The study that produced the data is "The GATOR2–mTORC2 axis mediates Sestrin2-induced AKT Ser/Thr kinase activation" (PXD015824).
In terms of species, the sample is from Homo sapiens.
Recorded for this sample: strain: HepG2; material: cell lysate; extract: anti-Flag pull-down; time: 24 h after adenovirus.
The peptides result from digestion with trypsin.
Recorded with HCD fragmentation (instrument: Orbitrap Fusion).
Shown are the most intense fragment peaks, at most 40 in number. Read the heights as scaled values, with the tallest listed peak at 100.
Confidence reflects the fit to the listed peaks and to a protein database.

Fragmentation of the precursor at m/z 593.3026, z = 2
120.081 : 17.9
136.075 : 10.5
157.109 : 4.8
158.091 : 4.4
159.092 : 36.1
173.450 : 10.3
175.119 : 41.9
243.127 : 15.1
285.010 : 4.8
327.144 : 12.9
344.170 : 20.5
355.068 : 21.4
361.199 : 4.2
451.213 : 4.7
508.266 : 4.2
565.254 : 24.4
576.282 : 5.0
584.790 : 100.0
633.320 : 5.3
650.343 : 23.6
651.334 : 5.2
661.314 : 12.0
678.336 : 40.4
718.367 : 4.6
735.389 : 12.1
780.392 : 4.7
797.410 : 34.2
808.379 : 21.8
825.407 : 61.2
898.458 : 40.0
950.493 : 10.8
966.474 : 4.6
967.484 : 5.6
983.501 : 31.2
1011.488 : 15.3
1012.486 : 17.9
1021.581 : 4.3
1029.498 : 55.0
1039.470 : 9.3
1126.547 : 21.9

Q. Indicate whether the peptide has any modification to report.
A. No, nothing to report.

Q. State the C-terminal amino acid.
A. That is arginine (R).

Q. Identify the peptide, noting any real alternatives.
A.
#1 RMYNLFWR 0.99

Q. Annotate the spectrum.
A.
120.081 F immonium
136.075 Y immonium
157.109 y1-H2O
158.091 y1-NH3
159.092 W immonium
175.119 y1
344.170 y2-NH3
361.199 y2
451.213 b3
508.266 y3
565.254 b4
584.790 p-NH3++
650.343 a5
661.314 b5-NH3
678.336 b5
718.367 y5-NH3
735.389 y5
797.410 a6
808.379 b6-NH3
825.407 b6
898.458 y6
1011.488 b7
1012.486 b7 isotope
1029.498 y7

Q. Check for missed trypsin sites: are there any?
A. 1: after R1.

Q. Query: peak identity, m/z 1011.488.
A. m/z 1011.488 is assigned as b7, that is, the first 7 residues (RMYNLFW), charge 1+.